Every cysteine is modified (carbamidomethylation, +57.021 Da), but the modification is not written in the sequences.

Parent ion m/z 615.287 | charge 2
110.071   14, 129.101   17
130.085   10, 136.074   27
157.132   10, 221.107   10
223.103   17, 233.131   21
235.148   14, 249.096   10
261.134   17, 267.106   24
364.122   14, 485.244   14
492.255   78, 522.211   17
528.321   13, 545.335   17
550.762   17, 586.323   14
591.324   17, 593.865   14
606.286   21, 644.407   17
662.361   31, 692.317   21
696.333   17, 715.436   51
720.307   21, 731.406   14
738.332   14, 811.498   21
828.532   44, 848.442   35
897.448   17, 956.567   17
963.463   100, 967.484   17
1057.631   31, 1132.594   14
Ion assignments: imm(H) (110.071) | imm(Y) (136.074) | b2-H2O (249.096) | b2 (267.106) | b3-H2O (364.122) | y4 (492.255) | y9^2 (550.762) | y5 (591.324) | prec-H2O^2 (606.286) | y6 (662.361) | b6-H2O (720.307) | b6 (738.332) | y7 (848.442) | y8 (963.463)
Best hit: EHDWAVPYGR (99%)
PTMs: none; Formula: C56H76N16O16; Calculated mass: 1228.5625 Da; Explained intensity: 46%; Source protein: Amine oxidase (IL4I1, A0A8D0TQD1); Residues: 480-489; Neutral mass: 1228.559 Da; Order taken from the database: P7-R10

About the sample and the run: Origin (species): Sus scrofa domesticus. Experimental condition: material: spermatozoa. Enzyme used for proteolysis: trypsin. Acquisition instrument: TripleTOF 5600.